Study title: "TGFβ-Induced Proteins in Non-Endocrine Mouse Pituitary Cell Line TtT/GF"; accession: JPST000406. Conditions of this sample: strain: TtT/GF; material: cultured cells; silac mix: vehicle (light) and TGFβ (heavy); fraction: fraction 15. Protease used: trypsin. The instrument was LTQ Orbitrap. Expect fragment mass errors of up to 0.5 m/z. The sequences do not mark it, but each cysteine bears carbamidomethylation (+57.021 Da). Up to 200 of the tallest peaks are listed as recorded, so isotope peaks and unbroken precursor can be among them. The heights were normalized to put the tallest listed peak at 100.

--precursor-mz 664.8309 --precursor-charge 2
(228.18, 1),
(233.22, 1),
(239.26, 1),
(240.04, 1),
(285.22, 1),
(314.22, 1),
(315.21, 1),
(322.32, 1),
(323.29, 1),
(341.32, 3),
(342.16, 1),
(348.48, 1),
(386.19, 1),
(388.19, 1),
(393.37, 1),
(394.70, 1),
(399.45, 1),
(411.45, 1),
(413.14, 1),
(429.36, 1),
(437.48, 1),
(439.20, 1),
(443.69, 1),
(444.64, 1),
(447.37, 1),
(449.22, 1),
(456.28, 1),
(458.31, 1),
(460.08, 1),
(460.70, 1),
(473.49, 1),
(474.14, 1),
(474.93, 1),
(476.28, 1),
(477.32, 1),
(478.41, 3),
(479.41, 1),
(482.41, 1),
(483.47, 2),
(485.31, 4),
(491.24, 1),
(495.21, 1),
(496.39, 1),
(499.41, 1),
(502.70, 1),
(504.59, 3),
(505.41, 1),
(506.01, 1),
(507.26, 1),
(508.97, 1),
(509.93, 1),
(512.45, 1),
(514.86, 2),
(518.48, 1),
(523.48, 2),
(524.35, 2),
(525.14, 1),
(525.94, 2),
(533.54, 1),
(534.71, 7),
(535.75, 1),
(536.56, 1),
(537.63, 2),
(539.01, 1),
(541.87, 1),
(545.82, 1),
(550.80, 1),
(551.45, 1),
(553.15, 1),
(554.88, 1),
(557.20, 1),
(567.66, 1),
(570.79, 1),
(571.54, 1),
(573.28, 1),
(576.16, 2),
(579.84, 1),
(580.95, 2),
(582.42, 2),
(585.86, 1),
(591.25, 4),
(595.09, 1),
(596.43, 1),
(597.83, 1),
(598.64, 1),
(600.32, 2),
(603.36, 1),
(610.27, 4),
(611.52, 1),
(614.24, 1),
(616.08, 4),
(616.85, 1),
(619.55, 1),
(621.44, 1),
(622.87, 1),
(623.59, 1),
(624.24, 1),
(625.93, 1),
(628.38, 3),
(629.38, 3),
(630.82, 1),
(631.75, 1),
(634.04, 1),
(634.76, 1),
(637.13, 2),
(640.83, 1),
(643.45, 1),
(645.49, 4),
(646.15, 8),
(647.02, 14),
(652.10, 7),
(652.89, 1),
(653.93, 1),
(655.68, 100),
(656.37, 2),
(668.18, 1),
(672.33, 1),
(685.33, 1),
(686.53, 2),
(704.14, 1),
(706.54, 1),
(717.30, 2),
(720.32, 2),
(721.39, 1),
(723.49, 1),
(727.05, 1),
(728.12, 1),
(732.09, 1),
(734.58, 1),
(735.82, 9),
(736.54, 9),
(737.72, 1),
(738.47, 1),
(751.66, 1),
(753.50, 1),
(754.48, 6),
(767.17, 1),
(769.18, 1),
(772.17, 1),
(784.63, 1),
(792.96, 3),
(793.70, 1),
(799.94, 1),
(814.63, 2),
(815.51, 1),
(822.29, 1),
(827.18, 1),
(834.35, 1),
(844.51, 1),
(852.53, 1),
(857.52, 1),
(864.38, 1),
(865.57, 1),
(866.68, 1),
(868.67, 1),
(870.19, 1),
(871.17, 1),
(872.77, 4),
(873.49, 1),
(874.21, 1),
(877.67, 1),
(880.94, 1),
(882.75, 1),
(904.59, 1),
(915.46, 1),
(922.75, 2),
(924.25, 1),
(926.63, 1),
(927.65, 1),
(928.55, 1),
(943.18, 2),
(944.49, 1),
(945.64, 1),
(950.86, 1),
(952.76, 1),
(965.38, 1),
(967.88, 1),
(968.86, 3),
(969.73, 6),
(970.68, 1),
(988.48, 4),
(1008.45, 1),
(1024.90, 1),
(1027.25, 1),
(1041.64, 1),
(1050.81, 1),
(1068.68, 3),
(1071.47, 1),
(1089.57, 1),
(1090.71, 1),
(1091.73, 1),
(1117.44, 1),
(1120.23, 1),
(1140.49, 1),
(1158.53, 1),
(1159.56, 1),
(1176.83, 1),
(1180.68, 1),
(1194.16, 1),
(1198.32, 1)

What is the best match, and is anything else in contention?
EMVSQYLHTSK(+6) (very high)

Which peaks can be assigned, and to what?
341.32 y3+
478.41 y4+
754.48 y6+
969.73 y8+
485.31 y8++
1068.68 y9+
988.48 b8+
736.54 y6-H2O+
655.68 precursor-H2O++
479.41 y4+ isotope
737.72 y6-H2O+ isotope
970.68 y8+ isotope

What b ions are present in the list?
b8.